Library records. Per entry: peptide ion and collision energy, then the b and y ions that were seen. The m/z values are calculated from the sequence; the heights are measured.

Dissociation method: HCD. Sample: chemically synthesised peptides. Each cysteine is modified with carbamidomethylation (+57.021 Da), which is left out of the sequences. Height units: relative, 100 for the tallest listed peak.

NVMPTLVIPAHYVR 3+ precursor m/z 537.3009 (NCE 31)
175.119 2 y1
214.119 41 b2
274.187 1 y2
287.658 3 y4^2+
323.177 1 y5^2+
345.159 11 b3
371.703 16 y6^2+
428.245 5 y7^2+
437.251 4 y3
477.780 2 y8^2+
534.322 5 y9^2+
574.310 4 y4
584.846 5 y10^2+
633.372 16 y11^2+
645.347 4 y5
698.892 6 y12^2+
742.399 100 y6
755.412 1 b7
855.484 33 y7
954.552 21 y8
1067.636 11 y9
1168.684 7 y10
1265.736 1 y11

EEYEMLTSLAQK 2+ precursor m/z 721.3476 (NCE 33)
147.113 17 y1
259.092 78 b2
275.171 26 y2
346.208 48 y3
380.732 1 y7^2+
422.156 16 b3
446.252 1 y8^2+
459.293 22 y4
546.325 49 y5
551.198 10 b4
592.305 1 y10^2+
647.372 100 y6
682.239 3 b5
760.456 80 y7
795.323 2 b6
891.497 73 y8
1020.539 35 y9
1183.603 26 y10
1312.645 1 y11

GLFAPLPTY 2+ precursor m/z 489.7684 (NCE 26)
171.113 31 b2
182.081 92 y1
283.129 13 y2
318.181 46 b3
380.182 100 y3
389.218 18 b4
486.271 10 b5
493.266 7 y4
590.318 39 y5
599.355 29 b6
661.356 13 y6
797.456 34 b8
808.424 7 y7

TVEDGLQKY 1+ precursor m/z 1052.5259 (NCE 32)
201.123 56 b2
310.176 100 y2
330.166 26 b3
438.235 58 y3
445.193 18 b4
502.214 62 b5
551.319 21 y4
608.340 87 y5
615.298 55 b6
723.367 51 y6
743.357 32 b7
852.410 52 y7
871.452 13 b8

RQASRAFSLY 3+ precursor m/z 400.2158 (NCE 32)
182.081 81 y1
300.172 19 b5^2+
335.691 7 b6^2+
356.204 3 b3
409.225 22 b7^2+
422.222 3 y7^2+
443.236 3 b4
452.741 100 b8^2+
509.283 10 b9^2+
817.443 3 b7
904.475 6 b8

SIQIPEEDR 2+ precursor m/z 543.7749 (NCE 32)
175.119 8 y1
201.123 18 b2
290.146 5 y2
323.146 14 y5^2+
329.182 38 b3
379.688 1 y6^2+
419.188 4 y3
442.266 2 b4
443.717 1 y7^2+
548.231 2 y4
645.284 100 y5
758.368 21 y6
886.427 20 y7